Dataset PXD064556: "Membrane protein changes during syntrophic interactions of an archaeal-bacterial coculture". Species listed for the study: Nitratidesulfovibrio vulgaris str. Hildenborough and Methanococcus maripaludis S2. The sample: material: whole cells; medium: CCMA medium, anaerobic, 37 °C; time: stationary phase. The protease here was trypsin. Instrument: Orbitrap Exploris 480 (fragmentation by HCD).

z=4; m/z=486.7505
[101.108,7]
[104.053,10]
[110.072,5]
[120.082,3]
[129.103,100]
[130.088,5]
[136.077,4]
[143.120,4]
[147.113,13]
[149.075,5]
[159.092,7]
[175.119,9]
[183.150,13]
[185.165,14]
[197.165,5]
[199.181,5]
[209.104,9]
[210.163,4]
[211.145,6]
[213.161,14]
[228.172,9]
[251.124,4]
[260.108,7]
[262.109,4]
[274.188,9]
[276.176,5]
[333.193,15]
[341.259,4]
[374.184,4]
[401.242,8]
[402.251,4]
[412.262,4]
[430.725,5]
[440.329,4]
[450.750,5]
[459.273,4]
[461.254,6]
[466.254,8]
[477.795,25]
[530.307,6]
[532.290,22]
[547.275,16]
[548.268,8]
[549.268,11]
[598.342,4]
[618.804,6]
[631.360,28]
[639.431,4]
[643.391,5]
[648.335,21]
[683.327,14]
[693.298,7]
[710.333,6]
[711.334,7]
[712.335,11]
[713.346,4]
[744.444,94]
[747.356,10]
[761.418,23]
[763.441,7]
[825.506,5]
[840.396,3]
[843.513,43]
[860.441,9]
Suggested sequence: TRHAIEEAERAYDLNR
Reliability: probable
Other possibilities: none
Molecular formula: C81H130N28O28
Calculated mass: 1942.9609 Da
Share of listed intensity explained: 7%
Bonds covered: 5 of 15
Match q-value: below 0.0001
From protein: Chaperone protein ClpB (clpB, Q72AW6)
Protein positions: 487-502
Taxon: Nitratidesulfovibrio vulgaris
Precursor neutral mass: 1942.973 Da
Labelled peaks: 110.072 (imm. H), 136.077 (imm. Y), 175.119 (y1), 402.251 (y3), 466.254 (b4), 618.804 (y10^2), 683.327 (y11^2)
Further peaks fit a co-eluting peptide: KVLVAQWK, charge 2, m/z 486.31; its peaks: 147.113 (y1), 228.172 (b2), 333.193 (y2), 461.254 (y3), 532.290 (y4), 631.360 (y5), 744.444 (y6), 825.506 (b7), 843.513 (y7)